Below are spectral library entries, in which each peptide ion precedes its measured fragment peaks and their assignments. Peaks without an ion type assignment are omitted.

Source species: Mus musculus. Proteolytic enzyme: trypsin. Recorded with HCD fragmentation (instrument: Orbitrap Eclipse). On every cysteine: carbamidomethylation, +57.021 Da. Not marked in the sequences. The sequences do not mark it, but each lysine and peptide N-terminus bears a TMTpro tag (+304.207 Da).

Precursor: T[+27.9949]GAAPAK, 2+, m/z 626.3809
(305.214 199) = cleaved tag
(434.257 75) = b1
(451.319 368) = y1
(491.278 70) = b2
(522.357 70) = y2
(534.320 112) = a3
(562.315 334) = b3
(605.357 105) = a4
(619.409 999) = y3
(633.352 648) = b4
(690.446 217) = y4
(761.482 44) = y5
(773.446 49) = a6
(801.442 155) = b6
(818.505 74) = y6
Confidence in the match: 0.90

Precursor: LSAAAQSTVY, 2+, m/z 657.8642
(182.081 28) = y1
(200.103 126) = AQ internal
(271.140 20) = AAQ internal
(281.149 51) = y2
(418.298 86) = b1
(487.320 20) = b2-H2O
(505.330 61) = b2
(548.372 21) = a3
(558.356 34) = b3-H2O
(576.367 415) = b3
(619.410 35) = a4
(647.404 999) = b4
(718.441 627) = b5
(818.505 19) = a6
(846.499 135) = b6
(915.521 58) = b7-H2O
(933.531 29) = b7
(1016.568 98) = b8-H2O
Confidence in the match: 0.99